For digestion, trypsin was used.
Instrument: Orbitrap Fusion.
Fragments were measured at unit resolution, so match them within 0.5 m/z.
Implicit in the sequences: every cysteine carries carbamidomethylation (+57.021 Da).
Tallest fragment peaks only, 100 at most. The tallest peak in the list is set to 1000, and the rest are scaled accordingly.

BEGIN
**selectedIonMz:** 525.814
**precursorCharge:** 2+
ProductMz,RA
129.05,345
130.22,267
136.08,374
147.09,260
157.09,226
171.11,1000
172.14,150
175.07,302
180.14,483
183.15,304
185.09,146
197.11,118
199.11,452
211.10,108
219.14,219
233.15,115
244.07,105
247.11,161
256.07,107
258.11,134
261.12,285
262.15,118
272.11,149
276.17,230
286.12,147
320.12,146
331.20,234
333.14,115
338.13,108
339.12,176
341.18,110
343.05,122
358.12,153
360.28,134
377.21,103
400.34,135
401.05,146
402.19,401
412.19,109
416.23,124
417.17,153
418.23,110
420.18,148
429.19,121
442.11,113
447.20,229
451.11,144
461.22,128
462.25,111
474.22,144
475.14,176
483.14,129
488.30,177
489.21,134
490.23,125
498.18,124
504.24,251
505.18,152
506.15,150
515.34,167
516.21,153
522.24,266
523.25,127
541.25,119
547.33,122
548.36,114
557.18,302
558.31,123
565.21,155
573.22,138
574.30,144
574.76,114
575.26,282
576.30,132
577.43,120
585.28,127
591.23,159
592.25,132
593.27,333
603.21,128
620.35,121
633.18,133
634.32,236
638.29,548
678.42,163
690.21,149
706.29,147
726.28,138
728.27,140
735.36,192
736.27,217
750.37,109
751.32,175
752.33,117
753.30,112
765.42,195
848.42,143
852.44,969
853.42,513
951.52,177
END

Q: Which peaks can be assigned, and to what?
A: 147.09 y1 +K, 331.20 y3 +AI, 402.19 y4 +A, 515.34 y5 +L, 678.42 y6 +Y, 765.42 y7 +S, 852.44 y8 +S, 951.52 y9 +V, 199.11 b2 +VV, 286.12 b3 +S, 129.05 y1-H2O, 171.11 a2, 258.11 a3, 136.08 imm(Y), 853.42 y8 13C

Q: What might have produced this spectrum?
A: VVSSYLAAIK (confidence 99%)

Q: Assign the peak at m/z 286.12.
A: The m/z 286.12 peak is b3, meaning the first 3 residues (VVS), charge 1+.